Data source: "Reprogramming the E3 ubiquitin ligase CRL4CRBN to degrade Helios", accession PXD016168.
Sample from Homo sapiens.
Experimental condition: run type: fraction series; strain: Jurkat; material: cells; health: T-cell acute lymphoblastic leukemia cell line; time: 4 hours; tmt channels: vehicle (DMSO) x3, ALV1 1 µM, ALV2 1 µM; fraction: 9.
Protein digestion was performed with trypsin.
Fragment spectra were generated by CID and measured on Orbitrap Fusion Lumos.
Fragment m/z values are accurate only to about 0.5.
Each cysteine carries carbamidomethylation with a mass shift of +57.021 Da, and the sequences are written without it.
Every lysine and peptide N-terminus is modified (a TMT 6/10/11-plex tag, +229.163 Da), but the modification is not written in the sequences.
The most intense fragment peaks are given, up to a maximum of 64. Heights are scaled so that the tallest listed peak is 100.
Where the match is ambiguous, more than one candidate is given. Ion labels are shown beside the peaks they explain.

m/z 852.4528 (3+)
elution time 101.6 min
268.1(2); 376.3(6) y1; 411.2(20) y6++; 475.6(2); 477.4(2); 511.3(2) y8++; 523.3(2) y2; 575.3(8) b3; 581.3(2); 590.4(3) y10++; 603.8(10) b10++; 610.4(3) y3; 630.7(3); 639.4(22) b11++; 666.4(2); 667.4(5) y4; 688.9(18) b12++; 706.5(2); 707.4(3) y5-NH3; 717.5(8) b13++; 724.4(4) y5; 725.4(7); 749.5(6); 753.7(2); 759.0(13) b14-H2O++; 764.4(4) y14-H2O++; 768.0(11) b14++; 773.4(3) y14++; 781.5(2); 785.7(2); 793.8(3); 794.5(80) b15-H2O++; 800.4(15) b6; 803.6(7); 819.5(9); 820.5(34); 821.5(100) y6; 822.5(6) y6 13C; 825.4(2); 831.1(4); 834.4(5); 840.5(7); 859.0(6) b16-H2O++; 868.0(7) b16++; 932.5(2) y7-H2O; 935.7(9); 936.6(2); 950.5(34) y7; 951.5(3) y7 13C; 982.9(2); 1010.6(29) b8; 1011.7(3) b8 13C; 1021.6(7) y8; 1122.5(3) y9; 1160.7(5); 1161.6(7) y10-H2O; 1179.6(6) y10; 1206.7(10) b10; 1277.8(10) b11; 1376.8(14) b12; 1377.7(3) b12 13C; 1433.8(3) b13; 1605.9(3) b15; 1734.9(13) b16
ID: SEEPGAPLPVAVGTAEPGGSM[Oxidation]K
Estimated confidence: confident
Formula: C105[13C]8H185N25[15N]2O37S; Calculated monoisotopic mass: 2554.3354 Da; Bond coverage: 15 of 21; Taxon: Homo sapiens; Neutral mass: 2554.337 Da; Order not shown by the fragments: S1-E3, P4-A6, P7-L8, P9-V10